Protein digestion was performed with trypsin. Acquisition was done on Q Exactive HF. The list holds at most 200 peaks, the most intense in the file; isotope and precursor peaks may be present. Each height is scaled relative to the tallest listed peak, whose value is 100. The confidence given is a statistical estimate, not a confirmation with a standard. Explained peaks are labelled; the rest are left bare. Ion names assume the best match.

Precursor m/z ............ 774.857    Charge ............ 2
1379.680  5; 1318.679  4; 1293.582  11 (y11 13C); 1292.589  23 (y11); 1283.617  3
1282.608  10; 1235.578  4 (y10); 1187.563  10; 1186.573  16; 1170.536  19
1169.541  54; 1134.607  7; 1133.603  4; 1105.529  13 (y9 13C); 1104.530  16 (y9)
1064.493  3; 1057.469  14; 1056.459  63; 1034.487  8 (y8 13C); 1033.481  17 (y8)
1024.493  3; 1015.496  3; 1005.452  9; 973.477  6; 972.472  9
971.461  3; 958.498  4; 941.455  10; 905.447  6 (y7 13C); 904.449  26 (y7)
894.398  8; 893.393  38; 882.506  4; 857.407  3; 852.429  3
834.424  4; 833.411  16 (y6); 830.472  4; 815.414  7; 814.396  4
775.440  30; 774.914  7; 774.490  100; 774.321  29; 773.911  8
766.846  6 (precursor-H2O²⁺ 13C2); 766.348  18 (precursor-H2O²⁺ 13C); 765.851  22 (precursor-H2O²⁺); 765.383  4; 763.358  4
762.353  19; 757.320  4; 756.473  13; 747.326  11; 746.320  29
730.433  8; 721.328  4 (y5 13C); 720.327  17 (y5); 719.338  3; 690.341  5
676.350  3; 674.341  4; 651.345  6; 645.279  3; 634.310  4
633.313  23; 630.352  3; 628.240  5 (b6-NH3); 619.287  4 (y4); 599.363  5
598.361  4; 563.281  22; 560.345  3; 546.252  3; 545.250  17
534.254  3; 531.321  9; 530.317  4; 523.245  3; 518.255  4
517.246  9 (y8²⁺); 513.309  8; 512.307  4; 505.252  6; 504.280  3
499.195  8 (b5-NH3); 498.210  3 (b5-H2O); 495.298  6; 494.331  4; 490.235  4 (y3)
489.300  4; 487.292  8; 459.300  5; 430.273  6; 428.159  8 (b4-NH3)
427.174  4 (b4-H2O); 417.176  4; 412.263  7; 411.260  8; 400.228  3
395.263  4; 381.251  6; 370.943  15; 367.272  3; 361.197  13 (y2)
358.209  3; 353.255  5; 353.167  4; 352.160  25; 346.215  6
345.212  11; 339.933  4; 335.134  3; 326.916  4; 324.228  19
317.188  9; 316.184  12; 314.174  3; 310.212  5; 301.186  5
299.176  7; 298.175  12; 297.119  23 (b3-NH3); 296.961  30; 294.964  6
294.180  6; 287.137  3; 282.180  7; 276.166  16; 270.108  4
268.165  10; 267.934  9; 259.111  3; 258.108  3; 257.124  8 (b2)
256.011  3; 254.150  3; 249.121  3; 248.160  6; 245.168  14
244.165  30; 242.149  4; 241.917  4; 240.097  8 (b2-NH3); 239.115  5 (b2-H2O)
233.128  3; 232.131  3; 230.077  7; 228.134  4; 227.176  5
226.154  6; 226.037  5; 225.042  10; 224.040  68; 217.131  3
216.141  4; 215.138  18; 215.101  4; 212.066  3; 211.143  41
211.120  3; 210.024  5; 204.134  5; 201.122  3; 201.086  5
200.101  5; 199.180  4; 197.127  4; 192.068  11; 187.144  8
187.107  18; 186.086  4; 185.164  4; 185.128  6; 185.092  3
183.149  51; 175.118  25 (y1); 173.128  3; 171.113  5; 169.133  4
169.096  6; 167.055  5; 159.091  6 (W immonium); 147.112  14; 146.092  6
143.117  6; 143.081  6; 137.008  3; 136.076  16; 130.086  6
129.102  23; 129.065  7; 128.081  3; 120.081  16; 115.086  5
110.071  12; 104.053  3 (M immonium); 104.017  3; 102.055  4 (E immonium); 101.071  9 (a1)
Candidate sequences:
* QQGMAEALTEEWR, 0.99
PTMs: none; Monoisotopic mass: 1547.7038 Da; Intensity explained: 18%; Bonds covered: 11 of 12; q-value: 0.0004; Observed mass: 1547.699 Da; Order not shown by the fragments: none